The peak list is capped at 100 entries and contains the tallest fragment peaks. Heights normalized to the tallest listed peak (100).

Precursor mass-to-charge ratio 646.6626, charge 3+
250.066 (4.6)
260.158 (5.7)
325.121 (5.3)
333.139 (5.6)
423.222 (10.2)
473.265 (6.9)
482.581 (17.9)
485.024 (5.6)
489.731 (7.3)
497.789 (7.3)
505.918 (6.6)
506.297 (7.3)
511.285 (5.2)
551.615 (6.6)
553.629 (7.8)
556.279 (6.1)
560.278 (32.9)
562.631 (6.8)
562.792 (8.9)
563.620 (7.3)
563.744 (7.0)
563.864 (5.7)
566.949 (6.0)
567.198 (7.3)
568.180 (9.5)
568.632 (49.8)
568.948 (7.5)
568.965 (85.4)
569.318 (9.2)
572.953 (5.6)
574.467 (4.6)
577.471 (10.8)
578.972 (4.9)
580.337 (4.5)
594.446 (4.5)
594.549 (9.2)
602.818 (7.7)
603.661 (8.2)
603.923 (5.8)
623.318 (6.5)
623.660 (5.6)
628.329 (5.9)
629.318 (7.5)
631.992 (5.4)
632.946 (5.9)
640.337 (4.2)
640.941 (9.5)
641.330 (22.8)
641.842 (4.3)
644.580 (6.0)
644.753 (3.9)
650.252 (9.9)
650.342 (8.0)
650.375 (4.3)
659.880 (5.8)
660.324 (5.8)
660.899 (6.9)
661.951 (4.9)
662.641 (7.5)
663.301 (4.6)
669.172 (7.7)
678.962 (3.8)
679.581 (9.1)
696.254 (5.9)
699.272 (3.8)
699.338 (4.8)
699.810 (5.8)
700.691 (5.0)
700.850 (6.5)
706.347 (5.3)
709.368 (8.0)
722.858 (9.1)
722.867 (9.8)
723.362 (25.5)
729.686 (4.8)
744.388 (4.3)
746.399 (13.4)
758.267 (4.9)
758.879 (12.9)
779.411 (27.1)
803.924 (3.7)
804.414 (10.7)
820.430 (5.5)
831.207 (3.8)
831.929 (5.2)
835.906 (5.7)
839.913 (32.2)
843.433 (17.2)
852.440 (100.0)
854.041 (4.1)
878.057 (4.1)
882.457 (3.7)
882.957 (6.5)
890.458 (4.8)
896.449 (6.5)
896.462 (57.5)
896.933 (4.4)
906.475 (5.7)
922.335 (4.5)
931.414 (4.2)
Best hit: AYPDTHRHRLGPNYLQ
Estimated confidence: 0.99
PTMs: none; Error: +0.2 ppm; Explained intensity: 33%; Bond coverage: 8 of 15; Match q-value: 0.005
Explained peaks:
260.16,y2
423.22,y3
804.41,y7
746.40,y12^2+
803.92,y13^2+
852.44,y14^2+
568.63,y14^3+
489.73,b8^2+
839.91,b14^2+
896.45,b15^2+
843.43,y14-H2O^2+
568.97,y14^3+ M+1

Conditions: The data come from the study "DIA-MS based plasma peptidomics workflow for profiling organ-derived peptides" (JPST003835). The sample was sourced from Mus musculus. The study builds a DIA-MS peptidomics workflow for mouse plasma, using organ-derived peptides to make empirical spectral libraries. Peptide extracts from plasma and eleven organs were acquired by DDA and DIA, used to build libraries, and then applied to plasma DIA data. Experimental condition: material: liver; extract: endogenous peptide extract. The analysis was done without digesting the sample with a protease. Tandem mass spectra were obtained on timsTOF HT.